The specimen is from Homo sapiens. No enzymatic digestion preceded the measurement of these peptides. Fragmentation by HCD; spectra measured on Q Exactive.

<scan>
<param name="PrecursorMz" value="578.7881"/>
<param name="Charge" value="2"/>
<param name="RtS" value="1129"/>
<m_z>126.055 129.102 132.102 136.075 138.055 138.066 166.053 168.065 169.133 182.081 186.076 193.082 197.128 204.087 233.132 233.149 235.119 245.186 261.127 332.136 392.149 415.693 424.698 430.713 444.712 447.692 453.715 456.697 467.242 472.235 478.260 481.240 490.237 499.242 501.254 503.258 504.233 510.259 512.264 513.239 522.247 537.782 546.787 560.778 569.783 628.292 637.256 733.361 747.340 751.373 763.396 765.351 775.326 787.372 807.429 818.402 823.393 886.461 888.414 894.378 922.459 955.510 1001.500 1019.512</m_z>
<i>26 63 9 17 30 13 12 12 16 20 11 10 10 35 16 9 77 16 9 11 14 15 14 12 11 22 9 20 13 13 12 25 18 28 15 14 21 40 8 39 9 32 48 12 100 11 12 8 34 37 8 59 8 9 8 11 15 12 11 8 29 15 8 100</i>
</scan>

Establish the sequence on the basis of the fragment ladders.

The precursor has m/z 578.7881 and charge 2+, which gives a neutral mass of 1155.562 Da.

y series | from C-terminus | start H2O + H+ (19.018):
y1 132.102: +113.084 = L/I
y2 245.186: +113.084 = L/I
y? 807.429: +562.243 = unidentified residues
y? 922.459: +115.030 = D
y? 1019.512: +97.053 = P
Beyond the last y ion, up to the whole peptide (MH+): 137.06 = H

b-ion ladder, read starting at the N-terminus, from a single proton (1.007):
b2 235.119: +234.112 = a gap consistent with A + Y, or F + S, or H + P
b? 637.256: +402.137 = unidentified residues
b? 765.351: +128.095 = K
MH+ - H2O - last b ion: 373.21 = unidentified residues

Across the two ladders, b 637.256 to the complement of y 807.429: 287.11 = a gap consistent with T + W
Across the two ladders, b 765.351 to the complement of y 245.186: 147.04 = M(+15.99)

Result: HPD<287.11>KM(ox)LL, incomplete where a mass is shown. I and L are not distinguished.

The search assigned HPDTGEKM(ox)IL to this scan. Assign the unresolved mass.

TGE accounts for the 287.11 gap (calc. 287.112).
Peptide mass: 1155.559 Da (calculated).

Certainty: 99%
Peaks accounted for: y1 (132.102), internal M(ox)I-CO (233.132), b2 (235.119), y2 (245.186), internal M(ox)I (261.127), b3-H2O (332.136), b8-H2O²⁺ (447.692), b8²⁺ (456.697), y9-CH4SO²⁺ (478.260), y9-H2O²⁺ (501.254), b9-H2O²⁺ (504.233), y9²⁺ (510.259), b9²⁺ (513.239), parent-CH4SO²⁺ (546.787), parent-H2O²⁺ (569.783), internal PDTGEK (628.292), b6 (637.256), b7-H2O (747.340), b7 (765.351), y7 (807.429), b8-H2O (894.378), y8 (922.459), y9-CH4SO (955.510), y9-H2O (1001.500), y9 (1019.512)